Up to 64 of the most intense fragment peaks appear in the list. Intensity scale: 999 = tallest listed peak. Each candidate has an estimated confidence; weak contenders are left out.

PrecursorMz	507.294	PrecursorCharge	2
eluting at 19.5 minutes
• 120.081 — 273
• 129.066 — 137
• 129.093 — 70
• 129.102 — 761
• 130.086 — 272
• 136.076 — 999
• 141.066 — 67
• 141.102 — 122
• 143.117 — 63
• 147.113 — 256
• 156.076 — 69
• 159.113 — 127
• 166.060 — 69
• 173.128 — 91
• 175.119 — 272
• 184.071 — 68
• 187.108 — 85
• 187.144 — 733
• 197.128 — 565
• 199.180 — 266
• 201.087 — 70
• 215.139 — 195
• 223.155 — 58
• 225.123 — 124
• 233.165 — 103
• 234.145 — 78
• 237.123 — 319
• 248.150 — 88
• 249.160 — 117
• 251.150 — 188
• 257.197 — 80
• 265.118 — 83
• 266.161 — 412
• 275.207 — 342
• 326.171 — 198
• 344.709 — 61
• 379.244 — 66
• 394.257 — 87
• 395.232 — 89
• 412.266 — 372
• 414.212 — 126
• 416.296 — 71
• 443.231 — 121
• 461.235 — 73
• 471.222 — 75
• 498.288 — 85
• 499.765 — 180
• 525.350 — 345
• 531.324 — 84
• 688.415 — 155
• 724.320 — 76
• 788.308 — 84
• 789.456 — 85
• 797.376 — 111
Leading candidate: (-17.03)-QLTYIHKK
Match probability: 99%
Cleavages seen: 6 of 7
From protein: Peroxisomal carnitine O-octanoyltransferase (Crot, Q9DC50)
Protein positions: 220-227
Observed mass: 1012.573 Da
Assignments:
136.076 Y immonium
129.102 y1-18
197.128 a2
412.266 y3
525.350 y4
275.207 y2
130.086 y1-17
147.113 y1
326.171 b3
688.415 y5
414.212 int(YIH)
225.123 b2
395.232 y6^2+
394.257 y3-18
498.288 precursor-18^2+
789.456 y6
257.197 y2-18
471.222 b4-18
379.244 int(IHK)
344.709 y5^2+

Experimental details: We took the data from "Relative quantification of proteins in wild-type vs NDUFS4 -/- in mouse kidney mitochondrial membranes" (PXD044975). The sample was taken from Mus musculus. Sample details: material: kidney mitochondrial membranes; genotype: wild type; health: healthy; time: age 4-5 weeks. Protease used: trypsin. The peptide ions were fragmented by HCD; the mass spectrometer was Q Exactive HF.